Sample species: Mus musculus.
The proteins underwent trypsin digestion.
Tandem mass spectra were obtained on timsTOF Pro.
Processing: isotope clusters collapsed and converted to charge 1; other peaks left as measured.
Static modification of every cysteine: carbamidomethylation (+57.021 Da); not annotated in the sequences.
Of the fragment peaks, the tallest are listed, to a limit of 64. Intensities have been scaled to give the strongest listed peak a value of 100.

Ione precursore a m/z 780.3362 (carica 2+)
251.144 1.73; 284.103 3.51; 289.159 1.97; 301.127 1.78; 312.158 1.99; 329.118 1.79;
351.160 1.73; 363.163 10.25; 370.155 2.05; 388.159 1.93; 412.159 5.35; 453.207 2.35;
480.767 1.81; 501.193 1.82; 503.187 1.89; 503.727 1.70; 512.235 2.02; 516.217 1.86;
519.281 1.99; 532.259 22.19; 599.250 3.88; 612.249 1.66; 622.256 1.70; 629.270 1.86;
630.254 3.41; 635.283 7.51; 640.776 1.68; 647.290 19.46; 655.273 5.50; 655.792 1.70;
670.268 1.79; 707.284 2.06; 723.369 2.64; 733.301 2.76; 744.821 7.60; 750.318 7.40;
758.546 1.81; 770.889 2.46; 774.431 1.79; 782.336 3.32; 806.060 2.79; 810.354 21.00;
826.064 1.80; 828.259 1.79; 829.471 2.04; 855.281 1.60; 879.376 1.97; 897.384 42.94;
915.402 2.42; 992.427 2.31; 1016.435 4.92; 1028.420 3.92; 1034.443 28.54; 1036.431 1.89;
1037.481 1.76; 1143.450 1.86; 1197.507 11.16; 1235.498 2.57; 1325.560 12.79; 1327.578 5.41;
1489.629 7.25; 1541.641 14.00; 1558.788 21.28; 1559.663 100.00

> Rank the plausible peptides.
AYQYHSYN[+0.9840]GWNR
Confidence: confident, 99%
Next best: none

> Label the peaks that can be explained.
{"1559.663": "parent", "897.384": "y7", "1034.443": "y8", "532.259": "y4", "810.354": "y6", "647.290": "y5", "1325.560": "y10", "1197.507": "y9", "363.163": "b3", "744.821": "y11²⁺", "750.318": "b6", "1016.435": "y8-H2O", "1028.420": "b8", "599.250": "y9²⁺", "630.254": "y5-NH3", "733.301": "b6-NH3", "879.376": "y7-H2O", "289.159": "y2", "388.159": "internal YHS", "503.187": "internal HSYN[+0.9840]", "516.217": "internal QYHS", "301.127": "internal YH"}

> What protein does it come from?
DnaJ homolog subfamily C member 10 (Dnajc10, Q9DC23), residues 644 to 655.

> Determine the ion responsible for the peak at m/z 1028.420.
m/z 1028.420 represents b8, namely the first 8 residues (AYQYHSYN), charge 1+.

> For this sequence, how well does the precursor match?
The deviation from the calculated m/z of 780.3367 is -0.7 ppm.

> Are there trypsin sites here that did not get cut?
No, none.